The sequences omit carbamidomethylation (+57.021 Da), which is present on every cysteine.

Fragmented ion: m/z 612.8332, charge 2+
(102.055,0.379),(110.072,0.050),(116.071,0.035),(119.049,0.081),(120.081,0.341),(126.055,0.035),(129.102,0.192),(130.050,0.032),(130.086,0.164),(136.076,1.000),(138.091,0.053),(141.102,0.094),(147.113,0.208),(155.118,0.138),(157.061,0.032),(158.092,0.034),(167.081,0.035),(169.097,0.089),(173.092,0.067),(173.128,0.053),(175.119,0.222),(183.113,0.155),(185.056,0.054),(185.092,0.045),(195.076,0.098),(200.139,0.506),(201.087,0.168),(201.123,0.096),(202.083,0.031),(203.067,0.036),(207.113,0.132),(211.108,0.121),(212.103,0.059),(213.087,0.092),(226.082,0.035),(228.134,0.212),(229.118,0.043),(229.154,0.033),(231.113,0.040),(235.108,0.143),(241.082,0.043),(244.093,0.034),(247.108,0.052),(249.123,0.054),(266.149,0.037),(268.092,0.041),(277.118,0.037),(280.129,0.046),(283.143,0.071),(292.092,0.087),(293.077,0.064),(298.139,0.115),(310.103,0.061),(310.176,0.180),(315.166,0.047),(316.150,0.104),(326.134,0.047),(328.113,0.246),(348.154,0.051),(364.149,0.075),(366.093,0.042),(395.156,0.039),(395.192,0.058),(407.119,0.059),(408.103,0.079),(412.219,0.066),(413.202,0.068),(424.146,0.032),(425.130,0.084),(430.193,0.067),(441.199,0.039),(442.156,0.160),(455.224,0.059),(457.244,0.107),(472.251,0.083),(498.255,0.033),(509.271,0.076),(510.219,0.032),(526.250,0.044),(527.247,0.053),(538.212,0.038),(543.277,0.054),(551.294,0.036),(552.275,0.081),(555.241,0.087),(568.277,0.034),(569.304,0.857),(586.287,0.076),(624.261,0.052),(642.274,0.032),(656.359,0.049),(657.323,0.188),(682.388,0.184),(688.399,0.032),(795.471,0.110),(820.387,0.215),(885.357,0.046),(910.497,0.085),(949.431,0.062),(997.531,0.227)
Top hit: NLSDLLPPAER
Confidence: 99%
Other possibilities: none found
Molecular formula: C53H89N15O18
Calculated mass: 1223.6510 Da
Precursor mass error: +0.7 ppm
Matched intensity: 35%
Taxon: Brugia malayi
Precursor neutral mass: 1223.652 Da
Residues the ladder does not order: N1-L2, P8-E10
Labelled peaks: 102.055: E immonium; 158.092: y1-NH3; 175.119: y1; 200.139: a2; 211.108: b2-NH3; 228.134: b2; 266.149: PPA internal; 298.139: b3-NH3; 315.166: b3; 316.150: LSD internal; 395.192: PPAE internal; 430.193: b4; 455.224: y4-NH3; 472.251: y4; 526.250: b5-NH3; 543.277: b5; 551.294: y5-H2O; 552.275: y5-NH3; 569.304: y5; 656.359: b6; 682.388: y6; 795.471: y7; 910.497: y8; 997.531: y9
Likely also present: NPDDISNEEYAEFYK, 3+, precursor 611.93. Ions: 147.113: y1; 212.103: b2; 310.176: y2; 442.156: b4; 457.244: y3; 555.241: b5; 586.287: y4; 642.274: b6; 657.323: y5; 820.387: y6; 885.357: b8; 949.431: y7

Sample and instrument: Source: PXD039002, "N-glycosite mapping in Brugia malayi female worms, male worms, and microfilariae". organism=Brugia malayi. The enzyme used for digestion was trypsin. The measurements used Q Exactive as the mass spectrometer and HCD for fragmentation.